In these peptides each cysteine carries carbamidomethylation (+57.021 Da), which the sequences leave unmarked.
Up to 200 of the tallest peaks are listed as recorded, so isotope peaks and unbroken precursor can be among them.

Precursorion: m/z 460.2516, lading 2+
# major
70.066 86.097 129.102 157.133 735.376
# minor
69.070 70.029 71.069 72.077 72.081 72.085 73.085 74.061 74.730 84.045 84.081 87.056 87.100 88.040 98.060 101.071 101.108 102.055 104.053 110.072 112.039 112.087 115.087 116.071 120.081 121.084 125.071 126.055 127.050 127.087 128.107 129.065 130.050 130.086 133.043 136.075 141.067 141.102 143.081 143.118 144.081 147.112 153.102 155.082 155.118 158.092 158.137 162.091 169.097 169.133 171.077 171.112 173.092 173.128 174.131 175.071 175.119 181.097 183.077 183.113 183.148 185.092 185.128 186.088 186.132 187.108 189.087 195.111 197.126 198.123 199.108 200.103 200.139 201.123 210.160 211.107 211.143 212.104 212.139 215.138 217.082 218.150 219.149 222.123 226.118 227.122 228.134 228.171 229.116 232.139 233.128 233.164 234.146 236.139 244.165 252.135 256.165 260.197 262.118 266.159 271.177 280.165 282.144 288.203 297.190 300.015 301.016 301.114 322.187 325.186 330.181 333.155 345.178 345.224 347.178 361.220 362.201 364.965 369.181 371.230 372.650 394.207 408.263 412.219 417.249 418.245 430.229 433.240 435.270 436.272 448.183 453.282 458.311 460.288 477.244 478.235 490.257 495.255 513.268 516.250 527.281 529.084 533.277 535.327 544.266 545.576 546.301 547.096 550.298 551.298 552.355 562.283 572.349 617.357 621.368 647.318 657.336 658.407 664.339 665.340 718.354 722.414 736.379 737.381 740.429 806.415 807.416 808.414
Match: LAANDFLR
Estimated probability: 99%
Next best: none in contention
Elemental formula: C41H66N12O12
Mass error: -4.0 ppm
Intensity explained: 48%
Bond coverage: 7 of 7
Observed mass: 918.489 Da
Order taken from the database: none
Interpreted peaks: 175.119 [y1]; 288.203 [y2]; 435.270 [y3]; 550.298 [y4]; 664.339 [y5]; 735.376 [y6]; 806.415 [y7]; 185.128 [b2]; 256.165 [b3]; 158.092 [y1-NH3]; 271.177 [y2-NH3]; 418.245 [y3-NH3]; 647.318 [y5-NH3]; 718.354 [y6-NH3]; 157.133 [a2]; 228.171 [a3]; 115.087 [internal AA-CO]; 143.081 [internal AA]; 186.088 [internal AN]; 301.114 [internal AND]; 448.183 [internal ANDF]; 86.097 [imm. L/I]; 87.056 [imm. N]; 88.040 [imm. D]; 112.087 [imm. R-NH3]; 120.081 [imm. F]; 87.100 [imm. L/I M+1]; 121.084 [imm. F M+1]; 158.137 [a2 M+1]; 186.132 [b2 M+1]; 436.272 [y3 M+1]; 551.298 [y4 M+1]; 665.340 [y5 M+1]; 736.379 [y6 M+1]; 737.381 [y6 M+2]; 807.416 [y7 M+1]; 808.414 [y7 M+2]

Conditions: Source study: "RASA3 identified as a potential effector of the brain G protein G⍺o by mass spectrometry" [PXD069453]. The material is from Mus musculus. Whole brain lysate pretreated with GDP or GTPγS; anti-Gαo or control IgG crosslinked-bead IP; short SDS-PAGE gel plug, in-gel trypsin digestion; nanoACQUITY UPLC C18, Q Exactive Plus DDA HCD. Conditions of this sample: material: whole brain lysate immunoprecipitate; treatment: anti-Gαo IP, GTPγS; dose: 100 µM nucleotide; extract: gel plug in-gel tryptic digest. The sample was digested using trypsin. Which instrument? Q Exactive Plus.